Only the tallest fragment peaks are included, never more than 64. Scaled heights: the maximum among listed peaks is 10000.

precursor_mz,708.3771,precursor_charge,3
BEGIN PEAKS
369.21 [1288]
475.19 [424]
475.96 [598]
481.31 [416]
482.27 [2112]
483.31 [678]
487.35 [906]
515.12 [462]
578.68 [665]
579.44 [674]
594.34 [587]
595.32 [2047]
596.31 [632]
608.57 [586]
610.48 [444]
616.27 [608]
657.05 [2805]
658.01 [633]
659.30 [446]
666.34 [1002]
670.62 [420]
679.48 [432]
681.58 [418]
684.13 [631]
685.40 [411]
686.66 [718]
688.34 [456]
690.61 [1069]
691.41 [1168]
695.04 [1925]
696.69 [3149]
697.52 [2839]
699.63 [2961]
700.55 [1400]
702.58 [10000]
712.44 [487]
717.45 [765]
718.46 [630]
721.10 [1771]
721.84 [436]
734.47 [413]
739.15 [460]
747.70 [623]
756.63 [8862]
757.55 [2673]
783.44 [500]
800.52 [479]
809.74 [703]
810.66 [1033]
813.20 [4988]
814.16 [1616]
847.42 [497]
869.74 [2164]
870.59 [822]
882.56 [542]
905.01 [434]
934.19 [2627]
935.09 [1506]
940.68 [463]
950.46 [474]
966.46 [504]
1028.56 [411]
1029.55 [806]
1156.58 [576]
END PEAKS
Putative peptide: QQELLAQRPLGGDTEALQR
Match probability: 99%
Not ruled out: none
Mods: none; Calculated mass: 2122.1131 Da; Mass error: -1.7 ppm; Share of listed intensity explained: 56%; Backbone bonds with an ion: 10 of 18; Precursor neutral mass: 2122.109 Da; Order taken from the database: P9-D13, A16-R19
Fragment annotation: [(702.58, "precursor-18^3+"), (756.63, "y14^2+"), (813.20, "y15^2+"), (657.05, "y12^2+"), (934.19, "y17^2+"), (869.74, "y16^2+"), (482.27, "b4-17"), (595.32, "b5-17"), (695.04, "b13-18^2+"), (721.10, "y13^2+"), (369.21, "b3-17"), (666.34, "b6-17"), (487.35, "y4"), (717.45, "y6"), (483.31, "b4-17 13C"), (596.31, "b5-17 13C"), (616.27, "y5"), (594.34, "b5-18"), (1156.58, "y11"), (950.46, "b8-17")]

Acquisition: The biological source of the sample is Magallana gigas. Enzyme used for proteolysis: trypsin. Low-resolution MS/MS; allow 0.5 m/z on fragment masses.